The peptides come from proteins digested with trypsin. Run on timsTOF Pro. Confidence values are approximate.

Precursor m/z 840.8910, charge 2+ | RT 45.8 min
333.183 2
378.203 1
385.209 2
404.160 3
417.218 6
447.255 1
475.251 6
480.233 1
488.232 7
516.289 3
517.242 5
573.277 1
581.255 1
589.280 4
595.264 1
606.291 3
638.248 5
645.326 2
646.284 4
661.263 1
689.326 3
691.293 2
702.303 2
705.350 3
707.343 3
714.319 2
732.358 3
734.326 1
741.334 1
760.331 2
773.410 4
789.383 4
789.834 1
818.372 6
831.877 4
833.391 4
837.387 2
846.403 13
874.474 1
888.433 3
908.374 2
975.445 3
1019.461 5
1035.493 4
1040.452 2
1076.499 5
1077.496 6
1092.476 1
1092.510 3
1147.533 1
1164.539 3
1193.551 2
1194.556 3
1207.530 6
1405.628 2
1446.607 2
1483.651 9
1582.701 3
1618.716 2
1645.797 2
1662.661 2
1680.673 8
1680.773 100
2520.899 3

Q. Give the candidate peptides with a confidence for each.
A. C[Carbamidomethyl]KDIEFDAITPDEK, confident

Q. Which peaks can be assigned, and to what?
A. 488.232 -> y4+; 589.280 -> y5+; 773.410 -> y7+; 888.433 -> y8+; 1035.493 -> y9+; 1164.539 -> y10+; 404.160 -> b3+; 517.242 -> b4+; 646.284 -> b5+; 908.374 -> b7+; 1092.510 -> b9+; 1193.551 -> b10+; 1405.628 -> b12+; 378.203 -> y7-H2O++; 1147.533 -> y10-NH3+; 831.877 -> precursor-H2O++; 1680.773 -> precursor+
Another precursor seems to contribute: VVFEMTEGGSEVQNR (2+), giving 417.218 -> y3+; 475.251 -> b4+; 516.289 -> y4+; 606.291 -> b5+; 645.326 -> y5+; 707.343 -> b6+; 732.358 -> y6+; 789.383 -> y7+; 846.403 -> y8+; 975.445 -> y9+; 1076.499 -> y10+; 1207.530 -> y11+; 1483.651 -> y13+